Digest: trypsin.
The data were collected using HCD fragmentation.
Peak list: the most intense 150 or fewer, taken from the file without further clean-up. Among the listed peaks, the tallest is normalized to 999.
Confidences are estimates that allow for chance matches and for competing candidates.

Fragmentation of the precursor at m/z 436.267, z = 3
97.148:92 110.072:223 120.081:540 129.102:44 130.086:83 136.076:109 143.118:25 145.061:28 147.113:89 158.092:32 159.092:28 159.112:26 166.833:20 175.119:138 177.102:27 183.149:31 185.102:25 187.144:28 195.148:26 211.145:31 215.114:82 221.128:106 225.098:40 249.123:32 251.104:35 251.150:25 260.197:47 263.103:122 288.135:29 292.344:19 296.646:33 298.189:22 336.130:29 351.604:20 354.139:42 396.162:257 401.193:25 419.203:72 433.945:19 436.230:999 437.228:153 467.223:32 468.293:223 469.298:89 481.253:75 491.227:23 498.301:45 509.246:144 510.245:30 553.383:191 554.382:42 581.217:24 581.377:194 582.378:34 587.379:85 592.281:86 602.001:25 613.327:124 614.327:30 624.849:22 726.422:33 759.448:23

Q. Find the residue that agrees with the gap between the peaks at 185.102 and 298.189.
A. The interval measures 113.087 and matches leucine or isoleucine (L/I), residue mass 113.084.

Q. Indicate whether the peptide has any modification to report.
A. Yes, record formylation on the N-terminus.

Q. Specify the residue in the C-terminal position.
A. Lysine (K).

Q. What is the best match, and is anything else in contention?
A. [+27.9949]-RILGLLDTHLK
Estimated probability: 85%

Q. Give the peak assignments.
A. 110.072 -> Imm-H | 129.102 -> y1-H2O | 130.086 -> y1-NH3 | 147.113 -> y1 | 185.102 -> b1 | 260.197 -> y2 | 298.189 -> b2 | 336.130 -> DTH-H2O internal | 354.139 -> DTH internal | 467.223 -> LDTH internal | 468.293 -> b4 | 469.298 -> b4 isotope | 498.301 -> y4 | 553.383 -> a5 | 554.382 -> a5 isotope | 581.377 -> b5 | 582.378 -> b5 isotope | 613.327 -> y5 | 614.327 -> y5 isotope | 726.422 -> y6

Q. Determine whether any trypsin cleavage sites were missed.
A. Count: 1. Location: after R1.

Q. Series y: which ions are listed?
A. y1, y2, y4, y5 and y6.